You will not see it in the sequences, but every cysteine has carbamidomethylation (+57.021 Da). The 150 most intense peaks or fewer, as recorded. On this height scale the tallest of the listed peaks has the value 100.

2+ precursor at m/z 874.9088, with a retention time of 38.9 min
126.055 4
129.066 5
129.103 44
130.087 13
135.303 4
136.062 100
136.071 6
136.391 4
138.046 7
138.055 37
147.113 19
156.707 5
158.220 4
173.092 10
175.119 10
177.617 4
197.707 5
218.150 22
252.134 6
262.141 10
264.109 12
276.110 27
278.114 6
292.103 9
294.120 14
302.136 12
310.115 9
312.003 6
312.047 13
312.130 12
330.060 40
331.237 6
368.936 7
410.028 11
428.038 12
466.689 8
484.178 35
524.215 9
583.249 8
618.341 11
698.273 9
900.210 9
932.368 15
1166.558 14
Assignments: y1-H2O = 129.103, y1-NH3 = 130.087, y1 = 147.113, y2 = 218.150, b3-H2O = 294.120, int(HGD) = 310.115, b3 = 312.130, y3 = 331.237, b9++ = 466.689, b5 = 484.178, b6 = 583.249, y6 = 618.341, b7 = 698.273, b9 = 932.368, y11 = 1166.558
Sequences that fit:
#1 SSHGDVDYAQASAELAK (prob. 0.99)
Molecular formula: C73H113N21O29
Precursor mass error: +1.0 ppm
Matched intensity: 38%
Backbone bonds with an ion: 9 of 16

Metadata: Runs appear to be phosphoproteomic analyses (HAMMOC phosphopeptide enrichment) of Klebsiella pneumoniae and a magA-related sample. The enzyme used for digestion was trypsin.